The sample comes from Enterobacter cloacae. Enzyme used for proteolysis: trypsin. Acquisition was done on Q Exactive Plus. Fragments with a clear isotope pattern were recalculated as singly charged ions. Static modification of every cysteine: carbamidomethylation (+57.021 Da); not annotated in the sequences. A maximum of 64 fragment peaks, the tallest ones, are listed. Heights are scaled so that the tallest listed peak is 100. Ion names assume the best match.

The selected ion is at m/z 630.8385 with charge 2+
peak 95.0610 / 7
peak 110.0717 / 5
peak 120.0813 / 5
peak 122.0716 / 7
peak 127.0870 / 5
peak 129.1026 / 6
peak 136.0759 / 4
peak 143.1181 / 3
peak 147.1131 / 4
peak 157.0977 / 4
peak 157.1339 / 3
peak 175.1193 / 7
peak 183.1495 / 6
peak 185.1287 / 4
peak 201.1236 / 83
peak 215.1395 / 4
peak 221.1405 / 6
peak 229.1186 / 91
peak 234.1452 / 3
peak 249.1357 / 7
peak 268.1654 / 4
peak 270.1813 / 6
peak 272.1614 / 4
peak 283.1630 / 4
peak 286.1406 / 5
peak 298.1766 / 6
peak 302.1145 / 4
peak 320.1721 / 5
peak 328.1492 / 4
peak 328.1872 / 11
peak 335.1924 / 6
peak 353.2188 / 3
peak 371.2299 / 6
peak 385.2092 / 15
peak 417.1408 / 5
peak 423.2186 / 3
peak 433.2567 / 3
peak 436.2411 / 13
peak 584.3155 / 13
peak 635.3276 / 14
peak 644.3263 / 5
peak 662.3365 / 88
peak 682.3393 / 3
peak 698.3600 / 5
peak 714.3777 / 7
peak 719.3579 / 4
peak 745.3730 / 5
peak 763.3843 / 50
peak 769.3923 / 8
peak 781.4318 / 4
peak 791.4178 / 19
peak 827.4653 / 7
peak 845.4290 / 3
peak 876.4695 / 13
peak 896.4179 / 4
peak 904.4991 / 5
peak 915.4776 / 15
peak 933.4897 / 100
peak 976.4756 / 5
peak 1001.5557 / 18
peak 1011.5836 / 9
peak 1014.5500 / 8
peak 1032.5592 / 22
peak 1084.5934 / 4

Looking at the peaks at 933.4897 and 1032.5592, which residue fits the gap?
Taking the difference yields 99.0695, in agreement with valine (V), residue mass 99.0684.

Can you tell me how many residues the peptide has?
12 amino acid residues.

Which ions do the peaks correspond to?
{"y1": 147.1131, "y2": 234.1452, "y3": 335.1924, "y4": 436.2411, "y6": 662.3365, "y7": 763.3843, "y8": 876.4695, "y9": 933.4897, "y10": 1032.5592, "b2": 229.1186, "b3": 328.1872, "b4": 385.2092, "y1-18": 129.1026, "y6-18": 644.3263, "y7-18": 745.3730, "y9-18": 915.4776, "y10-18": 1014.5500, "a2": 201.1236, "VG internal": 157.0977, "LT internal": 215.1395, "LVG internal": 270.1813, "GLT internal": 272.1614, "TPE internal": 328.1492, "VGLT internal": 371.2299}

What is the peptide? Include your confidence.
DLVGLTPETTSK (99%)